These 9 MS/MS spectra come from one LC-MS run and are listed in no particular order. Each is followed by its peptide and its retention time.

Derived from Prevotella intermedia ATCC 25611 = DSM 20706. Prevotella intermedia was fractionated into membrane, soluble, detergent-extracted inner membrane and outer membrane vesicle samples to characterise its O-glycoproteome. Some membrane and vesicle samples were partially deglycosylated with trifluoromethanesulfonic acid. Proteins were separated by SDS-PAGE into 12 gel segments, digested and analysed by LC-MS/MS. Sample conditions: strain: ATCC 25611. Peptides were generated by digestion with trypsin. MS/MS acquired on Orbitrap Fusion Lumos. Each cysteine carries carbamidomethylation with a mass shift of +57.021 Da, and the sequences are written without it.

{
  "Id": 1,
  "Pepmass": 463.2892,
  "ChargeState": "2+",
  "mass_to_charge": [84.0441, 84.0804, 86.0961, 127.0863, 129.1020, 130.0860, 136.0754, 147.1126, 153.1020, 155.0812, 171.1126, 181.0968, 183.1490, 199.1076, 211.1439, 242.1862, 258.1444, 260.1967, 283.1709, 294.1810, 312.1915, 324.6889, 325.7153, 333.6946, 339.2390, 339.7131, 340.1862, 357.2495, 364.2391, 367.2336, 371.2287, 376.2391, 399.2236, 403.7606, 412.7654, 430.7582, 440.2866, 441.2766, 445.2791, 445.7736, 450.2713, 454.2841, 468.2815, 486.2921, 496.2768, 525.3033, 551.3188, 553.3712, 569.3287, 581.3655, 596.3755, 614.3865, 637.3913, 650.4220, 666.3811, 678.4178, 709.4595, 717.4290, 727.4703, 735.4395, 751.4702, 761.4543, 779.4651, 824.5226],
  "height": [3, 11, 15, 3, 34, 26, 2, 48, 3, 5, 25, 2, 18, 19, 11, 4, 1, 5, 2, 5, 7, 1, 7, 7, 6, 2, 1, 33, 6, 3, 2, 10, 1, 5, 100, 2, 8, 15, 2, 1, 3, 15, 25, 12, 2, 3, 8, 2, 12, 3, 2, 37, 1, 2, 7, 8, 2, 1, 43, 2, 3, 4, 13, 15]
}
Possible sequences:
#1 TPLKEPIK (secure, 99%)
Identified fragments:
  147.1126 y(1) +K
  260.1967 y(2) +I
  357.2495 y(3) +P
  486.2921 y(4) +E
  614.3865 y(5) +K
  727.4703 y(6) +L
  364.2391 y(6)²⁺
  824.5226 y(7) +P
  412.7654 y(7)²⁺
  199.1076 b(2) +TP
  312.1915 b(3) +L
  440.2866 b(4) +K
  569.3287 b(5) +E
  666.3811 b(6) +P
  333.6946 b(6)²⁺
  779.4651 b(7) +I
  129.1020 y(1)-H2O
  130.0860 y(1)-NH3
  242.1862 y(2)-H2O
  339.2390 y(3)-H2O
  468.2815 y(4)-H2O
  596.3755 y(5)-H2O
  709.4595 y(6)-H2O
  403.7606 y(7)-H2O²⁺
  181.0968 b(2)-H2O
  294.1810 b(3)-H2O
  551.3188 b(5)-H2O
  324.6889 b(6)-H2O²⁺
  761.4543 b(7)-H2O
  171.1126 a(2)
  751.4702 a(7)
  454.2841 precursor-H2O²⁺
  183.1490 int PL-CO
  211.1439 int PL
  258.1444 int KE
  340.1862 int EPI
  371.2287 int LKE
  678.4178 int PLKEPI
  84.0441 E-H2O immonium
  84.0804 K-NH3 immonium
  86.0961 L/I immonium
RT: 22.3 min

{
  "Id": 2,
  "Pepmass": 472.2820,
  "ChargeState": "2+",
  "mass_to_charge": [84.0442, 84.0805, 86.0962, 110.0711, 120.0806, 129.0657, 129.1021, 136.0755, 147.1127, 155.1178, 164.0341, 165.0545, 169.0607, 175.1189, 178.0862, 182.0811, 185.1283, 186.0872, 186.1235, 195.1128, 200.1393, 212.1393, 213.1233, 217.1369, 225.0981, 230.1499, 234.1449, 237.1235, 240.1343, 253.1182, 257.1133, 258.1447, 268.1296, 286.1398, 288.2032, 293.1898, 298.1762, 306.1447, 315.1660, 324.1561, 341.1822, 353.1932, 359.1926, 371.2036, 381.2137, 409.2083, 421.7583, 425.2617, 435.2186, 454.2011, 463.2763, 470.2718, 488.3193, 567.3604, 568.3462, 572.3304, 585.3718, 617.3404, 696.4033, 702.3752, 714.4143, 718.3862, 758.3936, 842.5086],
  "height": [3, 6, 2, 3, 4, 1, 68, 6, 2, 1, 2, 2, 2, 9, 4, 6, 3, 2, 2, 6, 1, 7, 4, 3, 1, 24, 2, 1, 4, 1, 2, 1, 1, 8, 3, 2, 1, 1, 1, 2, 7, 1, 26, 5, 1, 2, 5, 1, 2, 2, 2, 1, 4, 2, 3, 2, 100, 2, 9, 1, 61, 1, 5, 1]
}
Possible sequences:
#1 TKEPSLLR (secure, 99%)
Identified fragments:
  175.1189 y(1) +R
  288.2032 y(2) +L
  488.3193 y(4) +SL
  585.3718 y(5) +P
  293.1898 y(5)²⁺
  714.4143 y(6) +E
  842.5086 y(7) +K
  421.7583 y(7)²⁺
  230.1499 b(2) +TK
  359.1926 b(3) +E
  567.3604 y(5)-H2O
  568.3462 y(5)-NH3
  696.4033 y(6)-H2O
  212.1393 b(2)-H2O
  213.1233 b(2)-NH3
  341.1822 b(3)-H2O
  463.2763 precursor-H2O²⁺
  240.1343 int KE-H2O
  258.1447 int KE
  298.1762 int PSL
  84.0442 E-H2O immonium
  84.0805 K-NH3 immonium
  86.0962 L/I immonium
RT: 24.0 min

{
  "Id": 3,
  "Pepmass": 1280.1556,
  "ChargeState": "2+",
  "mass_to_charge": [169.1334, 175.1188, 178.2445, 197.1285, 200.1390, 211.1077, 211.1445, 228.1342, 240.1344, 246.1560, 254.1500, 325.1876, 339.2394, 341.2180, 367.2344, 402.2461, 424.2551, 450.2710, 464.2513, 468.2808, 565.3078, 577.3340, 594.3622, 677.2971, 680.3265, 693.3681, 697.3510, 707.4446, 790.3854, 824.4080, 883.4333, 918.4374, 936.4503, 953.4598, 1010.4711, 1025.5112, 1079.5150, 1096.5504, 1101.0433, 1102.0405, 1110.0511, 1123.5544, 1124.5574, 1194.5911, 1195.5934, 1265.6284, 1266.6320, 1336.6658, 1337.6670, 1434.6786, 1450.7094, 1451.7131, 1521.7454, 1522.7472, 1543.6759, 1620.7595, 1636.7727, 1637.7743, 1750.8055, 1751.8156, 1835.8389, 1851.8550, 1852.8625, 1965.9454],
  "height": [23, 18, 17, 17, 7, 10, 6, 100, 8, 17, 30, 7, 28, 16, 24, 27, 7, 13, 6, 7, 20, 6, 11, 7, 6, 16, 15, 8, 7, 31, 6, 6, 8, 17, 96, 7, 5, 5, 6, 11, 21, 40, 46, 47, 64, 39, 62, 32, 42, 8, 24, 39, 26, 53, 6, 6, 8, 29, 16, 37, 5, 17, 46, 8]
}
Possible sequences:
#1 LNIPVGLTNDANAAAIGEMQYGVAR selected as M+1 (probable, 90%)
Identified fragments:
  175.1188 y(1) +R
  246.1560 y(2) +A
  402.2461 y(4) +GV
  565.3078 y(5) +Y
  693.3681 y(6) +Q
  824.4080 y(7) +M
  1010.4711 y(9) +GE
  1123.5544 y(10) +I
  1194.5911 y(11) +A
  1265.6284 y(12) +A
  1336.6658 y(13) +A
  1450.7094 y(14) +N
  1521.7454 y(15) +A
  1636.7727 y(16) +D
  1750.8055 y(17) +N
  1851.8550 y(18) +T
  228.1342 b(2) +LN
  341.2180 b(3) +I
  594.3622 b(6) +PVG
  707.4446 b(7) +L
  1101.0433 y(22)-NH3²⁺
  211.1077 b(2)-NH3
  577.3340 b(6)-NH3
  200.1390 a(2)
  169.1334 int PV-CO
  197.1285 int PV
  211.1445 int IP
  254.1500 int PVG
  325.1876 int NIP
  367.2344 int IPVG
  424.2551 int NIPV
  468.2808 int PVGLT
  1124.5574 y(10) 13C
  1195.5934 y(11) 13C
  1266.6320 y(12) 13C
  1337.6670 y(13) 13C
  1451.7131 y(14) 13C
  1522.7472 y(15) 13C
  1637.7743 y(16) 13C
  1751.8156 y(17) 13C
  1852.8625 y(18) 13C
RT: 51.3 min

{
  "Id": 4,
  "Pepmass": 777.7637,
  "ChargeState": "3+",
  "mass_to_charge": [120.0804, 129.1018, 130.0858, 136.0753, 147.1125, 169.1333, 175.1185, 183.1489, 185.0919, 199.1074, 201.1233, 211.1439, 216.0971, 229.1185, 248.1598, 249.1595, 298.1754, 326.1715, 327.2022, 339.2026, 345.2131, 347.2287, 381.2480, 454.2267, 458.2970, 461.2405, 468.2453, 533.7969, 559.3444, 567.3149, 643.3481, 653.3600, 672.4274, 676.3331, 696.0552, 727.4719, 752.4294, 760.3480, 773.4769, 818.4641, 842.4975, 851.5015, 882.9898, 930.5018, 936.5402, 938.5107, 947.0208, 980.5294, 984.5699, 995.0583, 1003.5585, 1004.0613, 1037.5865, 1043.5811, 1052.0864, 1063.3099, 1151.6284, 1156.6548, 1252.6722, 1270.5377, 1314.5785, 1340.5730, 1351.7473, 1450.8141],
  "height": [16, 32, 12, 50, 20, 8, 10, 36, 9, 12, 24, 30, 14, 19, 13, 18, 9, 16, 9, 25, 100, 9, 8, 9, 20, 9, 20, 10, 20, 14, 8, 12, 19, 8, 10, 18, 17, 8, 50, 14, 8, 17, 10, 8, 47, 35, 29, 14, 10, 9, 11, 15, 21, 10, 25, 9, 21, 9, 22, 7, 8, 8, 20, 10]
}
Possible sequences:
#1 IDPLQEGKVVTNTYTLTLPTK (secure, 99%)
Identified fragments:
  147.1125 y(1) +K
  248.1598 y(2) +T
  345.2131 y(3) +P
  458.2970 y(4) +L
  559.3444 y(5) +T
  672.4274 y(6) +L
  773.4769 y(7) +T
  936.5402 y(8) +Y
  1037.5865 y(9) +T
  1151.6284 y(10) +N
  1252.6722 y(11) +T
  1351.7473 y(12) +V
  1450.8141 y(13) +V
  818.4641 y(15)²⁺ +GK
  882.9898 y(16)²⁺ +E
  947.0208 y(17)²⁺ +Q
  1003.5585 y(18)²⁺ +L
  1052.0864 y(19)²⁺ +P
  229.1185 b(2) +ID
  326.1715 b(3) +P
  567.3149 b(5) +LQ
  129.1018 y(1)-H2O
  130.0858 y(1)-NH3
  327.2022 y(3)-H2O
  938.5107 y(17)-NH3²⁺
  1043.5811 y(19)-NH3²⁺
  201.1233 a(2)
  298.1754 a(3)
  183.1489 int PL-CO
  199.1074 int PT
  211.1439 int PL
  216.0971 int TN
  339.2026 int PLQ
  454.2267 int DPLQ
  468.2453 int PLQE
  653.3600 int PLQEGK
  136.0753 Y immonium
  1004.0613 y(18)²⁺ 13C
RT: 45.5 min

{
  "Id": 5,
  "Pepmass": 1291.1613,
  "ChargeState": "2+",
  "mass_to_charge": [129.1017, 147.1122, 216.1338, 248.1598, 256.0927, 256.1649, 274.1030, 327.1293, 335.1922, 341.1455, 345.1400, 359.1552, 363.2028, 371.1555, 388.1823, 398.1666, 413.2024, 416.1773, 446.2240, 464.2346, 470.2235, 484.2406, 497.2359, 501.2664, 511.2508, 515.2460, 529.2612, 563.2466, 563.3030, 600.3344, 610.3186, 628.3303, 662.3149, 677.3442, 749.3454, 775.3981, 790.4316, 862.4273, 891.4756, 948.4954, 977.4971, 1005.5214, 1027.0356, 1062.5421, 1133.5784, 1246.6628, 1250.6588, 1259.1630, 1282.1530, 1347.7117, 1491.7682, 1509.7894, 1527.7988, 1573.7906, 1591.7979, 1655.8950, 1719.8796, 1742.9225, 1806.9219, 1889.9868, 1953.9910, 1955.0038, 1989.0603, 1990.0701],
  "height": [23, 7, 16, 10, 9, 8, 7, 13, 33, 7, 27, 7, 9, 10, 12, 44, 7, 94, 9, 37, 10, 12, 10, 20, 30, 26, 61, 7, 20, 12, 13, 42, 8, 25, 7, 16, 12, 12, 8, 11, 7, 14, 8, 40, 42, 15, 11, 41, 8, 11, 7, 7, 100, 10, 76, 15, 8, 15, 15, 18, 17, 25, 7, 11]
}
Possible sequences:
#1 GSEAAIVFSKPM[+15.9949]AITGGGTLNVESTK (secure, 99%)
Identified fragments:
  147.1122 y(1) +K
  248.1598 y(2) +T
  335.1922 y(3) +S
  464.2346 y(4) +E
  563.3030 y(5) +V
  677.3442 y(6) +N
  790.4316 y(7) +L
  891.4756 y(8) +T
  948.4954 y(9) +G
  1005.5214 y(10) +G
  1062.5421 y(11) +G
  1347.7117 y(14) +AIT
  1591.7979 y(16) +PM[+15.9949]
  1719.8796 y(17) +K
  1806.9219 y(18) +S
  1953.9910 y(19) +F
  977.4971 y(19)²⁺
  1027.0356 y(20)²⁺ +V
  274.1030 b(3) +GSE
  345.1400 b(4) +A
  416.1773 b(5) +A
  529.2612 b(6) +I
  628.3303 b(7) +V
  775.3981 b(8) +F
  862.4273 b(9) +S
  129.1017 y(1)-H2O
  446.2240 y(4)-H2O
  1527.7988 y(16)-CH4SO
  1573.7906 y(16)-H2O
  1655.8950 y(17)-CH4SO
  1742.9225 y(18)-CH4SO
  1889.9868 y(19)-CH4SO
  1989.0603 y(20)-CH4SO
  256.0927 b(3)-H2O
  327.1293 b(4)-H2O
  398.1666 b(5)-H2O
  511.2508 b(6)-H2O
  610.3186 b(7)-H2O
  388.1823 a(5)
  501.2664 a(6)
  600.3344 a(7)
  1259.1630 precursor-CH4SO²⁺
  1282.1530 precursor-H2O²⁺
  216.1338 int SK
  256.1649 int AAI
  359.1552 int SEAA
  363.2028 int FSK
  1955.0038 y(19) 13C
  1990.0701 y(20)-CH4SO 13C
RT: 39.9 min

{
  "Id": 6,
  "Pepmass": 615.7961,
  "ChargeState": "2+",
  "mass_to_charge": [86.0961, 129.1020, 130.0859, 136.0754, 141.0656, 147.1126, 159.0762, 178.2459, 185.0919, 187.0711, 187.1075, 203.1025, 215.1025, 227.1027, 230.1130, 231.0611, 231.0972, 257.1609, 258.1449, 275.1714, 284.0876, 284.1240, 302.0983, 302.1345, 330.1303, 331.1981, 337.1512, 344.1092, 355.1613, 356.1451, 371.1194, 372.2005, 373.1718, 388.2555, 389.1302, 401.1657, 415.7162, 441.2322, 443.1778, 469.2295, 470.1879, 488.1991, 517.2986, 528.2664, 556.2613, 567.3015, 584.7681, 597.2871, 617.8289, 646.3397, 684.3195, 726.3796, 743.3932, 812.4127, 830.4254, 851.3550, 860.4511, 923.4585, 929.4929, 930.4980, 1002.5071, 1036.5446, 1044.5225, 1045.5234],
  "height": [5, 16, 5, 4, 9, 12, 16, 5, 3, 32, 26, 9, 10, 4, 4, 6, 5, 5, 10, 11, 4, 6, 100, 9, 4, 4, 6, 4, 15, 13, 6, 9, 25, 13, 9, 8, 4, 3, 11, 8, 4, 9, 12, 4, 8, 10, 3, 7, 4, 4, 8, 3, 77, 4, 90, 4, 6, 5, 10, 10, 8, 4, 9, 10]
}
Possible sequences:
#1 ADDVSPEELQK (secure, 99%)
Identified fragments:
  147.1126 y(1) +K
  275.1714 y(2) +Q
  388.2555 y(3) +L
  517.2986 y(4) +E
  646.3397 y(5) +E
  743.3932 y(6) +P
  372.2005 y(6)²⁺
  830.4254 y(7) +S
  415.7162 y(7)²⁺
  929.4929 y(8) +V
  1044.5225 y(9) +D
  187.0711 b(2) +AD
  302.0983 b(3) +D
  401.1657 b(4) +V
  488.1991 b(5) +S
  129.1020 y(1)-H2O
  130.0859 y(1)-NH3
  257.1609 y(2)-H2O
  258.1449 y(2)-NH3
  812.4127 y(7)-H2O
  284.0876 b(3)-H2O
  470.1879 b(5)-H2O
  159.0762 a(2)
  373.1718 a(4)
  185.0919 int SP
  187.1075 int VS
  215.1025 int DV
  227.1027 int PE
  231.0611 int DD
  284.1240 int DVS-H2O
  302.1345 int DVS
  330.1303 int DDV
  356.1451 int PEE
  443.1778 int SPEE
  469.2295 int PEEL
  597.2871 int PEELQ
  86.0961 L/I immonium
  930.4980 y(8) 13C
  1045.5234 y(9) 13C
RT: 27.5 min

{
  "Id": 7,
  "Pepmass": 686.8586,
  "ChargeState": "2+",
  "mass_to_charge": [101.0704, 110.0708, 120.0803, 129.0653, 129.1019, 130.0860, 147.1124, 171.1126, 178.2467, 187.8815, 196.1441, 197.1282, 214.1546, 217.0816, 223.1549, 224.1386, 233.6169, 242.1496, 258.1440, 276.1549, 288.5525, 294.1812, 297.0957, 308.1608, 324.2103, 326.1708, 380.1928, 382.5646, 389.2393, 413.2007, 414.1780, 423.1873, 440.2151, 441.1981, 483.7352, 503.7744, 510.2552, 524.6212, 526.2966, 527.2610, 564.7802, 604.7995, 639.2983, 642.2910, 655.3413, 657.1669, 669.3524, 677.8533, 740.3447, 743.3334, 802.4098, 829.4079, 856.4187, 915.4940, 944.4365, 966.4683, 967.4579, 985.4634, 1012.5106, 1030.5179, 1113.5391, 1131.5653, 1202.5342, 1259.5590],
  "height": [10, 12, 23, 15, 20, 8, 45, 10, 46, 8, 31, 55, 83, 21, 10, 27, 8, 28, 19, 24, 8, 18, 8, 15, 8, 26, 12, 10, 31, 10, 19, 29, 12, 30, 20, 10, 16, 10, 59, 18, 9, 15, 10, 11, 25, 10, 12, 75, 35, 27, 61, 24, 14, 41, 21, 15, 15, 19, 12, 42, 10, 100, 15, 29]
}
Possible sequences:
#1 QLTDLFEHIEK (secure, 99%)
Identified fragments:
  147.1124 y(1) +K
  276.1549 y(2) +E
  389.2393 y(3) +I
  526.2966 y(4) +H
  655.3413 y(5) +E
  802.4098 y(6) +F
  915.4940 y(7) +L
  1030.5179 y(8) +D
  1131.5653 y(9) +T
  242.1496 b(2) +QL
  129.1019 y(1)-H2O
  130.0860 y(1)-NH3
  258.1440 y(2)-H2O
  1012.5106 y(8)-H2O
  224.1386 b(2)-H2O
  326.1708 b(3)-NH3
  440.2151 b(4)-H2O
  441.1981 b(4)-NH3
  829.4079 b(7)-H2O
  966.4683 b(8)-H2O
  967.4579 b(8)-NH3
  483.7352 b(8)-H2O²⁺
  604.7995 b(10)-H2O²⁺
  101.0704 a(1)
  214.1546 a(2)
  677.8533 precursor-H2O²⁺
  217.0816 int TD
  380.1928 int EHI
  414.1780 int FEH
  527.2610 int LFEH
  110.0708 H immonium
  120.0803 F immonium
RT: 42.1 min

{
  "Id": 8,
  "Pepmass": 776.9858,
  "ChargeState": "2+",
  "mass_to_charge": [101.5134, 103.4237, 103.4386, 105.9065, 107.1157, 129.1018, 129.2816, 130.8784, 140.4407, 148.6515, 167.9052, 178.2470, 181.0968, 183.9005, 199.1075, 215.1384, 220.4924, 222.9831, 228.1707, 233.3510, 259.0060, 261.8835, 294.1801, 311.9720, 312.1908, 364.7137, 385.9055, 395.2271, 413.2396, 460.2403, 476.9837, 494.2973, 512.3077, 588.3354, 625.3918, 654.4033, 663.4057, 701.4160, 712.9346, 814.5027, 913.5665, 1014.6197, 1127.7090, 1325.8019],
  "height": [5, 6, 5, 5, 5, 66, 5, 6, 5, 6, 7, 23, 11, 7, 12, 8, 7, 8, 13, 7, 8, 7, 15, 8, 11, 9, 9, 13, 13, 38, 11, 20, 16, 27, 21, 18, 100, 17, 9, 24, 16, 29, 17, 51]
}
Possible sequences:
#1 KVPTLTVIIKPTDK (secure, 99%)
Identified fragments:
  460.2403 y(4)
  588.3354 y(5) +K
  701.4160 y(6) +I
  814.5027 y(7) +I
  913.5665 y(8) +V
  1014.6197 y(9) +T
  1127.7090 y(10) +L
  1325.8019 y(12) +PT
  663.4057 y(12)²⁺
  712.9346 y(13)²⁺ +V
  228.1707 b(2) +KV
  129.1018 y(1)-H2O
  654.4033 y(12)-H2O²⁺
  181.0968 int PT-H2O
  199.1075 int PT
  215.1384 int TL
  294.1801 int PTL-H2O
  312.1908 int PTL
  413.2396 int PTLT
  512.3077 int PTLTV
  625.3918 int PTLTVI
RT: 32.8 min

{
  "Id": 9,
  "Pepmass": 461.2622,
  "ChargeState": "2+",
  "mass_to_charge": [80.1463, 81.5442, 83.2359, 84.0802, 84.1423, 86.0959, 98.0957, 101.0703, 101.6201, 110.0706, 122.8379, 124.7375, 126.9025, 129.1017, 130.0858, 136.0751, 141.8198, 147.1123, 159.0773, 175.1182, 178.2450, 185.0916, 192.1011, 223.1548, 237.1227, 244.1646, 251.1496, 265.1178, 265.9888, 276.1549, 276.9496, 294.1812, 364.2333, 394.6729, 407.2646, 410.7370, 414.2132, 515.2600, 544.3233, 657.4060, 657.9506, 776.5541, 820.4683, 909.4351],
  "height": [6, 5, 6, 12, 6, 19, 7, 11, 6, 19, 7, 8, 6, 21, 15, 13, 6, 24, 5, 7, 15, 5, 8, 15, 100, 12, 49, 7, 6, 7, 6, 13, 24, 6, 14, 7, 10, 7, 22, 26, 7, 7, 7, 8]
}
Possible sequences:
#1 TYLHIFK (secure, 99%)
Identified fragments:
  147.1123 y(1) +K
  294.1812 y(2) +F
  407.2646 y(3) +I
  544.3233 y(4) +H
  657.4060 y(5) +L
  820.4683 y(6) +Y
  410.7370 y(6)²⁺
  265.1178 b(2) +TY
  515.2600 b(4) +LH
  129.1017 y(1)-H2O
  130.0858 y(1)-NH3
  237.1227 a(2)
  223.1548 int LH-CO
  251.1496 int LH
  364.2333 int LHI
  414.2132 int YLH
  84.0802 K-NH3 immonium
  86.0959 L/I immonium
  110.0706 H immonium
  136.0751 Y immonium
RT: 31.8 min